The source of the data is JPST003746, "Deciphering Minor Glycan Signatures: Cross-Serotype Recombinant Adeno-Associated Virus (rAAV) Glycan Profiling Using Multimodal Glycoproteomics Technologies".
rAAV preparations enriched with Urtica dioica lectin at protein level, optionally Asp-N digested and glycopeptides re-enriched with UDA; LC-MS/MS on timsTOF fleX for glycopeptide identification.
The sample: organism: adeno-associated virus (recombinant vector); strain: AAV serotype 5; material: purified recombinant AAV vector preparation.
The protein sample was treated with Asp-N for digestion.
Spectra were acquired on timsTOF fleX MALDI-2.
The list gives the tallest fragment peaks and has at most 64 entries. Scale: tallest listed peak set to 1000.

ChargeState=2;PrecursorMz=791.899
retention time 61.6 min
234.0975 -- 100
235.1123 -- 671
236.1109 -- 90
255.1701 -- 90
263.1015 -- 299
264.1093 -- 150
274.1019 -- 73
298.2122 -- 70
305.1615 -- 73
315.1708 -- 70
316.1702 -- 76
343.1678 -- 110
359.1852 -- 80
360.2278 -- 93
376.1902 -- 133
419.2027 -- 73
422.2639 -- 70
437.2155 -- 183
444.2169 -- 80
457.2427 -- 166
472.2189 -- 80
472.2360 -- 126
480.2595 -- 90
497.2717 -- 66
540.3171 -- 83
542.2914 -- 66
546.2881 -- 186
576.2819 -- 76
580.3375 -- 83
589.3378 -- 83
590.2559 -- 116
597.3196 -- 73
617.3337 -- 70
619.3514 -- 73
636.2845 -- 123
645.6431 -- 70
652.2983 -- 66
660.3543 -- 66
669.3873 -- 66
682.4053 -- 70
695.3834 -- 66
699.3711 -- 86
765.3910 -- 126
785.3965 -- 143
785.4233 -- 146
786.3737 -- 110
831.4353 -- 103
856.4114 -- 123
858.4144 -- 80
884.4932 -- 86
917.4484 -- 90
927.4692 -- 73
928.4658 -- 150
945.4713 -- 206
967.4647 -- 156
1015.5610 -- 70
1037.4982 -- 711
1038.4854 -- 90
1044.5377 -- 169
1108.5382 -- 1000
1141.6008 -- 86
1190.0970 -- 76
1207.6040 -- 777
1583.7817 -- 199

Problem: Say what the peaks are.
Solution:
* 652.2983 = y5
* 765.3910 = y6
* 1037.4982 = y9
* 1108.5382 = y10
* 1207.6040 = y11
* 263.1015 = b2
* 376.1902 = b3
* 546.2881 = b5
* 617.3337 = b6
* 457.2427 = b4-H2O
* 1141.6008 = b11-NH3
* 235.1123 = a2
* 360.2278 = FIV internal

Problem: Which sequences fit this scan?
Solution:
  DFIVAASNLRAENY (99%)